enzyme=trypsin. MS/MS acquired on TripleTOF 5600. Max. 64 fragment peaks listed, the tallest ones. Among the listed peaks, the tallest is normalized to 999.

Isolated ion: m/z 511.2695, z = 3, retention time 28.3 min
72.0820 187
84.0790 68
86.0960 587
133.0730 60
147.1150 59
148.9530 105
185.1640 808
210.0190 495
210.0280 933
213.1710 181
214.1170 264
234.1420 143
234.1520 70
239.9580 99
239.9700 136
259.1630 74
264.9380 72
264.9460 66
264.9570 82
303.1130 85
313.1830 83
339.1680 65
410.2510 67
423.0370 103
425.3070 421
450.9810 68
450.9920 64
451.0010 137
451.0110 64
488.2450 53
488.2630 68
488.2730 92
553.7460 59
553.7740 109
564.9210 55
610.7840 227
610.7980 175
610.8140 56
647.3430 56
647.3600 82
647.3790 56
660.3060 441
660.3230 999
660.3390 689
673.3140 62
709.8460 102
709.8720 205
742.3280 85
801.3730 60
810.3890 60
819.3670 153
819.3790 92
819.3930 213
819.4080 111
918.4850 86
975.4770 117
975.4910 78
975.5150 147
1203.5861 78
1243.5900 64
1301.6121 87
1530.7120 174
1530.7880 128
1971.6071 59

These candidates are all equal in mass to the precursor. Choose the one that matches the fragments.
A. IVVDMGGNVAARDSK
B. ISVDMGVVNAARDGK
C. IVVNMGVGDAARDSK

The answer is C, IVVNMGVGDAARDSK.

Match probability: 0.99
Assignments:
| m/z | ion |
|---|---|
| 147.1150 | y1 +K |
| 234.1420 | y2 +S |
| 647.3430 | y6 |
| 819.3930 | y8 +GD |
| 975.4910 | y10 +GV |
| 488.2450 | y10^2+ |
| 553.7740 | y11^2+ +M |
| 610.7840 | y12^2+ +N |
| 660.3230 | y13^2+ +V |
| 709.8460 | y14^2+ +V |
| 801.3730 | y8-H2O |
| 1301.6121 | y13-H2O |
| 185.1640 | a2 |
| 214.1170 | internal-GVG |
| 303.1130 | internal-NMG |
| 72.0820 | imm. V |
| 86.0960 | imm. L/I |